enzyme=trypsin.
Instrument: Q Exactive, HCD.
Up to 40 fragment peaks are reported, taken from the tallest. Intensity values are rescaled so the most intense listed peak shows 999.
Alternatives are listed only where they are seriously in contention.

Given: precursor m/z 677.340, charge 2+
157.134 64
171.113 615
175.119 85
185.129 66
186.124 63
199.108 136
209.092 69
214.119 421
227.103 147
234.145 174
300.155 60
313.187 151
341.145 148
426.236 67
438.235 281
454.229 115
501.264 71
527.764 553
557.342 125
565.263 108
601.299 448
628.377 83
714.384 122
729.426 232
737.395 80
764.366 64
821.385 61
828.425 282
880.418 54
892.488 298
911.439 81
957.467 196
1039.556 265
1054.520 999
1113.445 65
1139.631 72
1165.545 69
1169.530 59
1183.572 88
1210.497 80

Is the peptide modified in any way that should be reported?
No, none.

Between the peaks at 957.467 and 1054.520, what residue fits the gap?
A gap of 97.053 fits proline (P), residue mass 97.053.

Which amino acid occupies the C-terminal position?
It is lysine (K).

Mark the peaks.
y2+ 234.145 | y4+ 438.235 | y5+ 601.299 | y6+ 714.384 | y7+ 828.425 | y8+ 957.467 | y9+ 1054.520 | y9++ 527.764 | y10+ 1183.572 | b2+ 171.113 | b3+ 300.155 | y10-H2O+ 1165.545 | int. EP-CO 199.108 | int. EP-H2O 209.092 | int. EP 227.103 | int. PEN 341.145 | int. PENI 454.229

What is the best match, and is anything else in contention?
GLEPENIYGFSK
Probability correct: 99%
Probably co-isolated: VNVFYTAPTAIR/2 at m/z 676.37, with y1+ 175.119 | b2+ 214.119 | b3+ 313.187 | y5+ 557.342 | y6+ 628.377 | y7+ 729.426 | y8+ 892.488 | y9+ 1039.556